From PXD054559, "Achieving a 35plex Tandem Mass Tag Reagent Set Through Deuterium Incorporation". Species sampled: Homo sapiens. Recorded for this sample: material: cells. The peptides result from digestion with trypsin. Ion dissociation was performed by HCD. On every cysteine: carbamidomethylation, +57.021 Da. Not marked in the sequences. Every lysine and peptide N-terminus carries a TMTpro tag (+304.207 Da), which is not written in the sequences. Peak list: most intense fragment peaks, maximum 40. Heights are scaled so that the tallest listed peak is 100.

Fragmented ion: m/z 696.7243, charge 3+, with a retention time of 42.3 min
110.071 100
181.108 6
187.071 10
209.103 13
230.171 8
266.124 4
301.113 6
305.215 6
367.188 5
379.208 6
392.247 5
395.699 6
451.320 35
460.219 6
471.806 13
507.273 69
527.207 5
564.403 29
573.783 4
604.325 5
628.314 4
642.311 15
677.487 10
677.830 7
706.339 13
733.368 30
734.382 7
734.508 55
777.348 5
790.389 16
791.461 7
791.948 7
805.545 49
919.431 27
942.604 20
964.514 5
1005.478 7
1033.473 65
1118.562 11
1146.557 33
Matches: {"SDPEGENIHAGLLK": "very high, 99%"}
Mods: only the fixed ones; Mass error: +0.1 ppm; Explained intensity: 91%; Bond coverage: 13 of 13; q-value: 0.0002
Peak identities:
imm(H): 110.071
b2: 507.273
b7: 1033.473
y4: 734.508
y5: 805.545
y1: 451.320
b8: 1146.557
b4: 733.368
y2: 564.403
b6: 919.431
y6: 942.604
b5: 790.389
b9(2+): 642.311
y6(2+): 471.806
b11(2+): 706.339
internal HA: 209.103
a8: 1118.562
y3: 677.487
internal EG: 187.071
a7: 1005.478
b10(2+): 677.830
internal IHAG: 379.208
whole tag: 305.215
internal HA-CO: 181.108
internal GEN: 301.113
internal PEGEN: 527.207
b1: 392.247
b3: 604.325
internal HAG: 266.124